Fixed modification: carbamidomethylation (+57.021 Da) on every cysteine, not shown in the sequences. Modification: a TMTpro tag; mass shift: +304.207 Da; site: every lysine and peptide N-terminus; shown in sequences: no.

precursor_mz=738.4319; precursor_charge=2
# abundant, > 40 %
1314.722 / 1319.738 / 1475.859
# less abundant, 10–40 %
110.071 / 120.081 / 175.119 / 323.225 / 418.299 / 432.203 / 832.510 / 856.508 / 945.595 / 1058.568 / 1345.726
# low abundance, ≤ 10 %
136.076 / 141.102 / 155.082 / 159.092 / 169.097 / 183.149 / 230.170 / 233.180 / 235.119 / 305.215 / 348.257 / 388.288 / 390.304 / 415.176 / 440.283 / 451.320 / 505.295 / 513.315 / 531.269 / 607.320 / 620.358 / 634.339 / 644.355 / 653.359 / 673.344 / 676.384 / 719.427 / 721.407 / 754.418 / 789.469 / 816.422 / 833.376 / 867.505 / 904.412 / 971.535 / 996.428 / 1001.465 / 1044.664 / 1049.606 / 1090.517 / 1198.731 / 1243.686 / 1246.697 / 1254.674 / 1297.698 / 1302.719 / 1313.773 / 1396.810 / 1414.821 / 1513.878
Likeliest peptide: ISDVLLVPCR
Probability correct: 0.99
PTMs: only the fixed ones
Matched intensity: 41%
Cleavages seen: 8 of 9
Order taken from the database: P8-C9
Fragment annotation: 1475.859: prec | 856.508: y7 | 1058.568: y9 | 832.510: b5 | 175.119: y1 | 945.595: b6 | 432.203: y3 | 418.299: b1 | 415.176: y3-NH3 | 620.358: b3 | 305.215: cleaved tag | 719.427: b4 | 1044.664: b7 | 390.304: a1 | 531.269: y4 | 971.535: y8 | 644.355: y5

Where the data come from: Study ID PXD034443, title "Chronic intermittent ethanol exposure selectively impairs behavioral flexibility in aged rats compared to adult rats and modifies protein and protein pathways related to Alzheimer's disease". The sample was obtained from Rattus norvegicus. Sample conditions: material: hippocampus; time: young adult (8 weeks old at start); tmt mix: ethanol gavage and water gavage rats; fraction: 12. Digest: trypsin. Instrument | Q Exactive HF.